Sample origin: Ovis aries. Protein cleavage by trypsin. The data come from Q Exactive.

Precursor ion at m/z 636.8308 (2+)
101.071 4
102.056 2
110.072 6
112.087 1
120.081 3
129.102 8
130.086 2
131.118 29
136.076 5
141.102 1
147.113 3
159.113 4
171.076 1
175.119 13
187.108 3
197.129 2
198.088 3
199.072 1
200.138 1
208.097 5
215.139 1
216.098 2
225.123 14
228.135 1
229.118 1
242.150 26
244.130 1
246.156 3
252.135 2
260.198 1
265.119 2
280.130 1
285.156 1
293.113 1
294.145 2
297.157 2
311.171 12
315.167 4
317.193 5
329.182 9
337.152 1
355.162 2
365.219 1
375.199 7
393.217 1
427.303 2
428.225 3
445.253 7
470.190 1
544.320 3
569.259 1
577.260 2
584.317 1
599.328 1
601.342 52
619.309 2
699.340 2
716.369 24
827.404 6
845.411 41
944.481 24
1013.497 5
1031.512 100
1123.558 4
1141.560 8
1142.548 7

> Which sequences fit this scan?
{"LQSVEDGVQAAR": "very high"}

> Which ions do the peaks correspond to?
[(175.119, "y1+ +R"), (246.156, "y2+ +A"), (317.193, "y3+ +A"), (445.253, "y4+ +Q"), (544.320, "y5+ +V"), (601.342, "y6+ +G"), (716.369, "y7+ +D"), (845.411, "y8+ +E"), (944.481, "y9+ +V"), (1031.512, "y10+ +S"), (242.150, "b2+ +LQ"), (329.182, "b3+ +S"), (428.225, "y4-NH3+"), (584.317, "y6-NH3+"), (699.340, "y7-NH3+"), (827.404, "y8-H2O+"), (1013.497, "y10-H2O+"), (1141.560, "y11-H2O+"), (1142.548, "y11-NH3+"), (225.123, "b2-NH3+"), (311.171, "b3-H2O+"), (159.113, "internal SV-CO"), (187.108, "internal SV"), (198.088, "internal QS-H2O"), (200.138, "internal VQ-CO"), (216.098, "internal QS"), (228.135, "internal VQ"), (229.118, "internal VE"), (285.156, "internal GVQ"), (297.157, "internal QSV-H2O"), (315.167, "internal QSV"), (101.071, "immonium Q"), (102.056, "immonium E"), (112.087, "immonium R-NH3")]